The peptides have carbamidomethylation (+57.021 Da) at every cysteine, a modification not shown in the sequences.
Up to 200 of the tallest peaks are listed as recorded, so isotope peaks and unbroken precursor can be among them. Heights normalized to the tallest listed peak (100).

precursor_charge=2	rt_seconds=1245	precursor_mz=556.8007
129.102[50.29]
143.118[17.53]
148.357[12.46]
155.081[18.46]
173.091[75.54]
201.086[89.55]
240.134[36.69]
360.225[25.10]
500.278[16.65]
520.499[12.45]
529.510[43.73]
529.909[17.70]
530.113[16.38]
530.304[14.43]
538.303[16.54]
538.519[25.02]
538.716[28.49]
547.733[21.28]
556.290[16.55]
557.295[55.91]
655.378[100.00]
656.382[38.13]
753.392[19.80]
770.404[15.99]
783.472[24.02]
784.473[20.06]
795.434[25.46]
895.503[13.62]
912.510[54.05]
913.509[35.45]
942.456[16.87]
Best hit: AEEKPPTK(+114.04)V
Chance of being right: 99%
PTMs: a diglycine remnant of ubiquitin on K8
Monoisotopic mass: 1111.5873 Da
Share of listed intensity explained: 51%
Bonds covered: 4 of 8
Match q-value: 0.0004
Protein: Sodium channel regulatory subunit beta-4 (Scn4b, Q7M729)
Residues: 220-228
Organism: Mus musculus
Neutral mass: 1111.587 Da
Residues whose order the peaks leave open: A1-E2, P5-T7, K8-V9
Labelled peaks: a2 173.091; b2 201.086; y2 360.225; y5 655.378; y5+i 656.382; b7 753.392; y6 783.472; y6+i 784.473; y7-NH3 895.503; y7 912.510; y7+i 913.509

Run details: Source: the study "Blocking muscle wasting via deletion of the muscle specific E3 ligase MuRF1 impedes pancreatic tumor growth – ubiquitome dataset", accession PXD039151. Biological source: Mus musculus. Sample conditions: material: tibialis anterior muscle (pooled); extract: diGly (K-ε-GG) ubiquitin remnant peptide enrichment. Protease used: trypsin. Spectra were acquired by HCD fragmentation; the instrument was Orbitrap Fusion Lumos.